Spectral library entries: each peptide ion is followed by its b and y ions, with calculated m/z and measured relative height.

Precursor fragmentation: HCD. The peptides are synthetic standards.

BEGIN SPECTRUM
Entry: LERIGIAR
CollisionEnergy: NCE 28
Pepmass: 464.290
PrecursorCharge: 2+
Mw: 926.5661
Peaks
175.119 : 1.00 <y1>
243.134 : 0.11 <b2>
246.156 : 0.11 <y2>
343.227 : 0.73 <y6^2>
399.235 : 0.18 <b3>
416.262 : 0.28 <y4>
529.346 : 0.50 <y5>
682.425 : 0.27 <b6>
753.462 : 0.53 <b7>
END SPECTRUM

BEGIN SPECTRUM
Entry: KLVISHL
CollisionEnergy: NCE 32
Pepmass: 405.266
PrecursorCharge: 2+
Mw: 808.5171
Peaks
132.102 : 0.09 <y1>
242.186 : 0.10 <b2>
269.161 : 1.00 <y2>
339.719 : 0.06 <b6^2>
341.255 : 0.07 <b3>
356.193 : 0.98 <y3>
454.339 : 0.03 <b4>
469.277 : 0.41 <y4>
541.371 : 0.10 <b5>
568.345 : 0.78 <y5>
678.430 : 0.07 <b6>
681.429 : 0.47 <y6>
END SPECTRUM

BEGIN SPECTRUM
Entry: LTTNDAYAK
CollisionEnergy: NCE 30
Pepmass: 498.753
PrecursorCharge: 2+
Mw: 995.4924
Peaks
147.113 : 0.15 <y1>
215.139 : 0.30 <b2>
218.150 : 0.10 <y2>
381.213 : 0.12 <y3>
391.688 : 0.04 <y7^2>
442.211 : 0.04 <y8^2>
452.250 : 0.10 <y4>
567.277 : 0.12 <y5>
681.320 : 0.25 <y6>
782.368 : 1.00 <y7>
883.416 : 0.49 <y8>
END SPECTRUM

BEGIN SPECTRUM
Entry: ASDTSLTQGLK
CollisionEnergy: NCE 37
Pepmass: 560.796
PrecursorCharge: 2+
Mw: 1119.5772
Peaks
147.113 : 0.38 <y1>
159.076 : 0.51 <b2>
260.197 : 0.12 <y2>
274.103 : 0.14 <b3>
317.218 : 0.60 <y3>
330.208 : 0.02 <y6^2>
375.151 : 0.10 <b4>
445.277 : 0.33 <y4>
525.277 : 0.02 <y10^2>
546.325 : 1.00 <y5>
659.409 : 0.56 <y6>
746.441 : 1.00 <y7>
847.488 : 0.59 <y8>
962.515 : 0.44 <y9>
1049.547 : 0.13 <y10>
END SPECTRUM

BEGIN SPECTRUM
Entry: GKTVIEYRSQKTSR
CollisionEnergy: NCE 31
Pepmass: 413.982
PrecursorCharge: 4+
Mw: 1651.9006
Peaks
175.119 : 0.05 <y1>
182.103 : 0.02 <y3^2>
186.124 : 0.22 <b2>
262.151 : 0.11 <y2>
287.171 : 0.04 <b3>
342.521 : 0.12 <y8^3>
363.199 : 0.25 <y3>
385.535 : 0.01 <y9^3>
386.240 : 0.12 <b4>
423.230 : 0.11 <y10^3>
431.746 : 0.04 <y7^2>
456.253 : 0.03 <y11^3>
489.935 : 0.05 <y12^3>
491.294 : 0.04 <y4>
499.324 : 0.02 <b5>
513.278 : 0.42 <y8^2>
577.799 : 0.67 <y9^2>
634.341 : 1.00 <y10^2>
683.875 : 0.08 <y11^2>
706.384 : 0.01 <y6>
END SPECTRUM

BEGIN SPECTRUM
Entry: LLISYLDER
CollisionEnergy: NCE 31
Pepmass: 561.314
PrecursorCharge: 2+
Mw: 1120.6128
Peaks
175.119 : 0.10 <y1>
227.175 : 0.83 <b2>
304.162 : 0.31 <y2>
340.259 : 0.06 <b3>
348.172 : 0.02 <y5^2>
419.188 : 0.07 <y3>
427.292 : 0.02 <b4>
448.230 : 0.03 <y7^2>
532.273 : 0.15 <y4>
695.336 : 0.30 <y5>
782.368 : 0.98 <y6>
895.452 : 1.00 <y7>
1008.536 : 0.09 <y8>
END SPECTRUM

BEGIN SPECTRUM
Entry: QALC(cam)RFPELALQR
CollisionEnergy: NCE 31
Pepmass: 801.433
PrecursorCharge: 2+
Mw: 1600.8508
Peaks
175.119 : 1.00 <y1>
200.103 : 0.30 <b2>
303.178 : 0.15 <y2>
313.187 : 0.19 <b3>
416.262 : 0.11 <y3>
487.299 : 0.13 <y4>
501.745 : 0.09 <b8^2>
558.287 : 0.09 <b9^2>
565.327 : 0.11 <y9^2>
593.805 : 0.15 <b10^2>
600.383 : 0.53 <y5>
629.319 : 0.26 <b5>
645.343 : 0.06 <y10^2>
650.348 : 0.04 <b11^2>
701.885 : 0.04 <y11^2>
714.377 : 0.04 <b12^2>
729.425 : 0.06 <y6>
737.403 : 0.06 <y12^2>
776.387 : 0.17 <b6>
826.478 : 0.89 <y7>
973.547 : 0.49 <y8>
1002.483 : 0.36 <b8>
1115.567 : 0.11 <b9>
1186.604 : 0.19 <b10>
1299.688 : 0.15 <b11>
1427.746 : 0.26 <b12>
END SPECTRUM

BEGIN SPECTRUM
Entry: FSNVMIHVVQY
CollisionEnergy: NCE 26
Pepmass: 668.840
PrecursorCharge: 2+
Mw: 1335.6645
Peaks
182.081 : 0.39 <y1>
235.108 : 0.27 <b2>
310.140 : 0.44 <y2>
349.151 : 0.31 <b3>
409.208 : 0.04 <y3>
415.205 : 0.06 <b7^2>
448.219 : 0.20 <b4>
464.739 : 0.11 <b8^2>
514.273 : 0.15 <b9^2>
578.303 : 0.28 <b10^2>
579.260 : 0.09 <b5>
645.336 : 0.28 <y5>
692.344 : 0.10 <b6>
758.420 : 0.21 <y6>
829.403 : 0.17 <b7>
889.460 : 0.61 <y7>
928.471 : 0.38 <b8>
988.528 : 0.17 <y8>
1027.539 : 1.00 <b9>
1102.571 : 0.28 <y9>
1155.598 : 0.26 <b10>
1189.603 : 0.18 <y10>
END SPECTRUM

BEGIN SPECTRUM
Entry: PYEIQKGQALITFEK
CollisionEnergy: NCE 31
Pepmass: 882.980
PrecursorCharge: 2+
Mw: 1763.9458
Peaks
147.113 : 0.18 <y1>
261.123 : 0.39 <b2>
276.155 : 0.21 <y2>
390.166 : 1.00 <b3>
423.224 : 0.28 <y3>
503.250 : 0.30 <b4>
508.264 : 0.02 <b9^2>
524.271 : 0.47 <y4>
564.806 : 0.05 <b10^2>
567.830 : 0.03 <y10^2>
621.348 : 0.04 <b11^2>
631.309 : 0.21 <b5>
637.356 : 0.16 <y5>
671.872 : 0.03 <b12^2>
688.401 : 0.05 <y12^2>
750.440 : 0.10 <y6>
752.922 : 0.12 <y13^2>
759.404 : 0.14 <b6>
816.425 : 0.03 <b7>
821.477 : 0.11 <y7>
834.454 : 0.10 <y14^2>
944.484 : 0.06 <b8>
949.535 : 0.05 <y8>
1006.557 : 0.52 <y9>
1015.521 : 0.08 <b9>
1128.605 : 0.10 <b10>
1134.652 : 0.33 <y10>
1241.689 : 0.10 <b11>
1262.710 : 0.20 <y11>
1342.737 : 0.03 <b12>
1375.794 : 0.09 <y12>
1504.837 : 0.06 <y13>
END SPECTRUM

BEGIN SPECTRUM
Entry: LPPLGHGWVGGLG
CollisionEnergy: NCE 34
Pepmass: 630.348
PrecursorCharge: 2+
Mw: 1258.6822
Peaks
189.123 : 0.45 <y2>
211.144 : 0.67 <b2>
246.145 : 0.06 <y3>
303.166 : 0.14 <y4>
308.197 : 0.09 <b3>
402.235 : 0.07 <y5>
421.281 : 0.03 <b4>
429.735 : 0.04 <b8^2>
478.302 : 0.02 <b5>
479.269 : 0.03 <b9^2>
525.280 : 0.04 <y11^2>
536.290 : 0.13 <b11^2>
573.806 : 0.21 <y12^2>
588.314 : 0.02 <y6>
615.361 : 0.05 <b6>
645.336 : 0.04 <y7>
672.383 : 0.07 <b7>
782.394 : 0.10 <y8>
839.416 : 0.13 <y9>
858.462 : 0.13 <b8>
952.500 : 0.06 <y10>
957.531 : 0.15 <b9>
1014.552 : 0.07 <b10>
1049.553 : 1.00 <y11>
1071.573 : 0.40 <b11>
1146.605 : 0.11 <y12>
END SPECTRUM

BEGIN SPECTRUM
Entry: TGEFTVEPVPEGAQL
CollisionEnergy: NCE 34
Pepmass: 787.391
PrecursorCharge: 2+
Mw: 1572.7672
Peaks
132.102 : 0.08 <y1>
159.076 : 0.11 <b2>
260.160 : 0.19 <y2>
288.119 : 0.33 <b3>
331.198 : 0.02 <y3>
388.219 : 0.03 <y4>
435.187 : 0.12 <b4>
517.262 : 0.03 <y5>
536.235 : 0.12 <b5>
614.314 : 1.00 <y6>
635.304 : 0.09 <b6>
713.383 : 0.04 <y7>
764.346 : 0.08 <b7>
810.436 : 0.10 <y8>
861.399 : 0.04 <b8>
939.478 : 0.02 <y9>
960.467 : 0.08 <b9>
1243.584 : 0.02 <b12>
1286.663 : 0.02 <y12>
END SPECTRUM

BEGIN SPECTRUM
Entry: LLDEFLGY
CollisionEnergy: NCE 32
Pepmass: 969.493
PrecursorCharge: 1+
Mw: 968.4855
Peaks
182.081 : 0.10 <y1>
227.175 : 0.61 <b2>
239.103 : 0.18 <y2>
342.202 : 1.00 <b3>
352.187 : 0.15 <y3>
471.245 : 0.89 <b4>
499.255 : 0.10 <y4>
618.313 : 0.69 <b5>
628.298 : 0.03 <y5>
731.397 : 0.06 <b6>
788.419 : 0.03 <b7>
END SPECTRUM